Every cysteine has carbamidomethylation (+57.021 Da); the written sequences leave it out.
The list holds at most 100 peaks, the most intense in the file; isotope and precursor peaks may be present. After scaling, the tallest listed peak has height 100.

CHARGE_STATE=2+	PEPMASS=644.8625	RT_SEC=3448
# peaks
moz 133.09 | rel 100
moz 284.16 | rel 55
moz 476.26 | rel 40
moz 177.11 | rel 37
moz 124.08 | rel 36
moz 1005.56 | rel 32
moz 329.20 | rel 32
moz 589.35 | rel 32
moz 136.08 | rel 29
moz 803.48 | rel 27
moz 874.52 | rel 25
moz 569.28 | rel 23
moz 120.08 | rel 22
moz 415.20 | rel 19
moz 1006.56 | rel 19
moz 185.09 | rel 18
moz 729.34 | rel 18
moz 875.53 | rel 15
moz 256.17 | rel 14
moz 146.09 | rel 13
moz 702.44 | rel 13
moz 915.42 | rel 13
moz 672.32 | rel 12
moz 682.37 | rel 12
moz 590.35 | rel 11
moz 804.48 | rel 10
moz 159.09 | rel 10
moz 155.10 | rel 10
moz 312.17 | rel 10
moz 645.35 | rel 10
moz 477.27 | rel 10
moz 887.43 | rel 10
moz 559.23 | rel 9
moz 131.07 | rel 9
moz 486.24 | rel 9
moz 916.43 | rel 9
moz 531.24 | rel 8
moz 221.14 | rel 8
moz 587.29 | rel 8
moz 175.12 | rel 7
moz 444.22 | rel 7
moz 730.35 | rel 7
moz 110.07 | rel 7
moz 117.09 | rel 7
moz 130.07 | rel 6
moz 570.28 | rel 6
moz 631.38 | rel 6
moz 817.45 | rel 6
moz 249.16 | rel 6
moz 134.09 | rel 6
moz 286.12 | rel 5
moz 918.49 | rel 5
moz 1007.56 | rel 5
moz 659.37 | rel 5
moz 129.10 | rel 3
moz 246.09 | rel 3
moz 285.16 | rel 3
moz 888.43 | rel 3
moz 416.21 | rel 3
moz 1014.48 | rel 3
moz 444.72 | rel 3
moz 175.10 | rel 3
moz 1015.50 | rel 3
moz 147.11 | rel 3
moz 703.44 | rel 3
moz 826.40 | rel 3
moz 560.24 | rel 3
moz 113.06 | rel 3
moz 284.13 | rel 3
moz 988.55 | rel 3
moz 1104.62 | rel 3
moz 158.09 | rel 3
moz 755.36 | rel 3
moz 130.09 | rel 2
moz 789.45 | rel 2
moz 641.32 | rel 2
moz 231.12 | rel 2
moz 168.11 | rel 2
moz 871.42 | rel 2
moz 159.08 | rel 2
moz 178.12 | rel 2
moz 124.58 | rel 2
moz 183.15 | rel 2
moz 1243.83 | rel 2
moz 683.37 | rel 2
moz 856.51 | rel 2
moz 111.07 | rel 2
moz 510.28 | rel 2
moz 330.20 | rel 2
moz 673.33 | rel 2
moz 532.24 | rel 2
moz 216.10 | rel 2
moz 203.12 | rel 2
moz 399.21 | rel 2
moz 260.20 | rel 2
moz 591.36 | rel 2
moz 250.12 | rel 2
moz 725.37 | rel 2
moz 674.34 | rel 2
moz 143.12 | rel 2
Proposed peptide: [Acetyl]-AAVMATLLFPGR
Confidence: 0.99
Elemental formula: C59H97N15O15S | Theoretical neutral mass: 1287.7009 Da | Mass error: +7.4 ppm | Matched intensity: 50% | Measured neutral mass: 1287.710 Da | Residues whose order the peaks leave open: A1-A2, P10-G11
Annotated peaks:
120.08 F immonium
158.09 y1-NH3
175.12 y1
185.09 b2
203.12 internal-VM-CO
231.12 internal-VM
256.17 a3
284.16 b3
285.16 b3+i
312.17 y3-NH3
329.20 y3
330.20 y3+i
415.20 b4
416.21 b4+i
476.26 y4
477.27 y4+i
486.24 b5
569.28 b6-H2O
570.28 b6-H2O+i
587.29 b6
589.35 y5
590.35 y5+i
591.36 y5+2i
682.37 b7-H2O
683.37 b7-H2O+i
702.44 y6
703.44 y6+i
803.48 y7
804.48 y7+i
856.51 y8-H2O
874.52 y8
875.53 y8+i
1005.56 y9
1006.56 y9+i
1007.56 y9+2i
1104.62 y10

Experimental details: Source organism: Homo sapiens. Proteins were cut into peptides with trypsin. How were the ions fragmented? By HCD.